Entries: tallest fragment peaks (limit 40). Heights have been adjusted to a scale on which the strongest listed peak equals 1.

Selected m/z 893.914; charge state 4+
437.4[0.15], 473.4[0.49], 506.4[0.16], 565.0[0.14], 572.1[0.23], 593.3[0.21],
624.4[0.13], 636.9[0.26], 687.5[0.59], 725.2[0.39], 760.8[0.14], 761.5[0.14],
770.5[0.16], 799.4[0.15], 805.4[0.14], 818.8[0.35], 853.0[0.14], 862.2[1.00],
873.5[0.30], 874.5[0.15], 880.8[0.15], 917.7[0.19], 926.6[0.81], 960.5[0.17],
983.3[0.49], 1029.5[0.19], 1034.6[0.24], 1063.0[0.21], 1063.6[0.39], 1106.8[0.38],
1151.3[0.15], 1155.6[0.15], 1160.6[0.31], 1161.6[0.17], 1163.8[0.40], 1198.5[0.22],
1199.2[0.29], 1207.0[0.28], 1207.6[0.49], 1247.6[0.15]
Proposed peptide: (tmt)-NDDLWSSLSNSC(cam)LESDFTSGGVC(cam)HSDPK(tmt)
Certainty: 99%
Not ruled out: none in contention
PTMs: a TMT 6/10/11-plex tag on the N-terminus, carbamidomethylation on C12, carbamidomethylation on C23 and a TMT 6/10/11-plex tag on K28 | Chemical formula: C144[13C]8H232N38[15N]2O55S2 | Share of listed intensity explained: 65% | Species: Homo sapiens | Observed mass: 3571.627 Da | Order not fixed by the main ion series: N1-W5, S7-L8, S15-D16, F17-T18, G21-D26, P27-K28
Fragment annotation: {"437.4": "b5^2", "473.4": "y2", "565.0": "y8^2", "593.3": "y9^2", "624.4": "b9^2", "636.9": "y10^2", "687.5": "b4 or y11^2", "760.8": "y12^2", "862.2": "y14^2", "873.5": "b5", "874.5": "b5 iso1", "926.6": "y15^2", "960.5": "b6", "983.3": "y16^2", "1029.5": "b7-H2O", "1063.0": "y17^2", "1106.8": "y18^2", "1151.3": "b18^2", "1160.6": "b8", "1161.6": "b8 iso1", "1163.8": "y19^2", "1207.0": "y20^2", "1247.6": "b9"}

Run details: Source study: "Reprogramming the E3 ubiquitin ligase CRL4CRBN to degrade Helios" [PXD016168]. The material is from Homo sapiens. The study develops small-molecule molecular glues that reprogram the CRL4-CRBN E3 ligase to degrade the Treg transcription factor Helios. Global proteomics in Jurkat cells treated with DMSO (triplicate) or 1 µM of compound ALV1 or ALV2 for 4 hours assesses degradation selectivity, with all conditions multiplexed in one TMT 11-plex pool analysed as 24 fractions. Conditions of this sample: run type: fraction series; strain: Jurkat; material: cells; health: T-cell acute lymphoblastic leukemia cell line; time: 4 hours; tmt channels: vehicle (DMSO) x3, ALV1 1 µM, ALV2 1 µM; fraction: 23. The peptides come from proteins digested with trypsin. These are CID spectra acquired on Orbitrap Fusion Lumos. MS2 resolution: low (0.5 m/z tolerance).